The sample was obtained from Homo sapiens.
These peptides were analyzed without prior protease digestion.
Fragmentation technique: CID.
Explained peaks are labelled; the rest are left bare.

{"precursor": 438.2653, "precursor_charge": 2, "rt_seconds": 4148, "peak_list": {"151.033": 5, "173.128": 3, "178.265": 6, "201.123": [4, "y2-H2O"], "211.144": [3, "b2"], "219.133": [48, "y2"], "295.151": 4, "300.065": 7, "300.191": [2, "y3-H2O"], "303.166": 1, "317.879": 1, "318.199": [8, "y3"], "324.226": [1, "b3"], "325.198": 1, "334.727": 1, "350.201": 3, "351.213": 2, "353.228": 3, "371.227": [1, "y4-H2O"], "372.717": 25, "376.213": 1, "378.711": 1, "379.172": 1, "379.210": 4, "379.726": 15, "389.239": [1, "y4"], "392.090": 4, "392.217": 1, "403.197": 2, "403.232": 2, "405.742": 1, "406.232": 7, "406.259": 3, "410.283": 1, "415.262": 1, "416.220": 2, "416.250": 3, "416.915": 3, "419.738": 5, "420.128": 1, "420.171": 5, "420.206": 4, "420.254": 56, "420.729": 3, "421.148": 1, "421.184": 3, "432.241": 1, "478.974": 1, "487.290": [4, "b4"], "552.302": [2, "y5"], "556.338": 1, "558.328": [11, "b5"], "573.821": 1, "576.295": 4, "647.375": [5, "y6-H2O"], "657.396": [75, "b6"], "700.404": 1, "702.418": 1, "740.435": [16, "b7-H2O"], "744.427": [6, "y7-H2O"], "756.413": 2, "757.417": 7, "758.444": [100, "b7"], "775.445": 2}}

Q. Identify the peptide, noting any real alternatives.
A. LPIYAVTV
Assignment confidence: 99%

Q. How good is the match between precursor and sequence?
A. Theoretical m/z 438.2655; mass error -0.4 ppm.